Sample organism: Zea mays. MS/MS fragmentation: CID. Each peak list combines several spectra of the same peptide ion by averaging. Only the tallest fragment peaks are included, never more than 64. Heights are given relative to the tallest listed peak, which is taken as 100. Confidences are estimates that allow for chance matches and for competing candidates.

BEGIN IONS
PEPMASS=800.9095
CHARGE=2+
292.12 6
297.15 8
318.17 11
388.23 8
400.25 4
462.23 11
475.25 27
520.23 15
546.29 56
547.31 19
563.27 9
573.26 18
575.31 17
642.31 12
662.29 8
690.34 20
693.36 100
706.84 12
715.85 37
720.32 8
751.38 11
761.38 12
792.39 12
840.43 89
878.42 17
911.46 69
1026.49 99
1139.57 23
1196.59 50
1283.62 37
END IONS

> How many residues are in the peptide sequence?
Residue count: 16.

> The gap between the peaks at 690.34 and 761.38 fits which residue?
The match is alanine (A): gap 71.04, residue mass 71.04.

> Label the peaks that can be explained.
693.36: y7, 1026.49: y10, 840.43: y8, 911.46: y9, 546.29: y6, 1196.59: y12, 715.85: y14++, 1283.62: y13, 475.25: y5, 1139.57: y11, 690.34: b7, 547.31: a6, 575.31: b6, 761.38: b8, 642.31: y13++, 792.39: prec-NH3++, 706.84: y14-H2O++, 462.23: b5, 318.17: b3, 751.38: y15++, 388.23: y4, 292.12: int. FSG

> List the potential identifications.
VAFSGLDAFFASAAAR
Probability correct: 99%

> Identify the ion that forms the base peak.
m/z 693.36 is assigned as y7, that is, the last 7 residues (FASAAAR), charge 1+.

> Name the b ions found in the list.
b3, b5, b6, b7 and b8.

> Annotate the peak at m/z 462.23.
m/z 462.23 corresponds to b5, i.e. the first 5 residues (VAFSG), charge 1+.

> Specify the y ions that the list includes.
y4, y5, y6, y7, y8, y9, y10, y11, y12, y13, y14 and y15.